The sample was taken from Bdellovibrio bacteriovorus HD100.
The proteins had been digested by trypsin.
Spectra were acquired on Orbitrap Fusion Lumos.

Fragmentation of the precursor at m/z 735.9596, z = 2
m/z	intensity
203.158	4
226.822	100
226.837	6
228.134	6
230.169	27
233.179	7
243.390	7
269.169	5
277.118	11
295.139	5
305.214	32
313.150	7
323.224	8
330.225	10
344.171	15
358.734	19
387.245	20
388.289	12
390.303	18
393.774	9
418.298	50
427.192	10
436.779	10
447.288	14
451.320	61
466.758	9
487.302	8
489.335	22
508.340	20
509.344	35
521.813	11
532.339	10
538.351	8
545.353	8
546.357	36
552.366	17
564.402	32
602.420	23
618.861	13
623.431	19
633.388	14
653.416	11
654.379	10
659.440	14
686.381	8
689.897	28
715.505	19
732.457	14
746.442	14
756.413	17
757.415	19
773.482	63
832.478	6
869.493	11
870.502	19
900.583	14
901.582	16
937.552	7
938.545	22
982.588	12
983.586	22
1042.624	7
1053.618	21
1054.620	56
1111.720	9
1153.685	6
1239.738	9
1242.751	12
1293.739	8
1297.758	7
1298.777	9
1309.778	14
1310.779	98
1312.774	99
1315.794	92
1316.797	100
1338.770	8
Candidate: (tmtpro)-IALIAGGPLWR, 90%
Precursor error: +0.2 ppm
Share of listed intensity explained: 16%
Bonds covered: 5 of 10
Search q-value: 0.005
Taxon: Bdellovibrio bacteriovorus
Neutral mass: 1469.905 Da
Stretches of unproven order: A5-G7, P8-R11
Ion assignments: 756.413 -> y7 | 869.493 -> y8 +I | 982.588 -> y9 +L | 1053.618 -> y10 +A | 418.298 -> b1 +(tmtpro)-I | 489.335 -> b2 +A | 602.420 -> b3 +L | 715.505 -> b4 +I | 900.583 -> b7 +AGG | 344.171 -> y2-NH3 | 390.303 -> a1 | 305.214 -> cleaved tag | 901.582 -> b7 iso1
Probable second peptide in the scan: (tmtpro)-AAVLGGVTSIFEMPNTNPSTTTK(tmtpro)/4 at m/z 736.90, with 447.288 -> b2 | 451.320 -> y1 | 546.357 -> b3 | 552.366 -> y2 | 653.416 -> y3 | 659.440 -> b4 | 773.482 -> b6 | 938.545 -> y6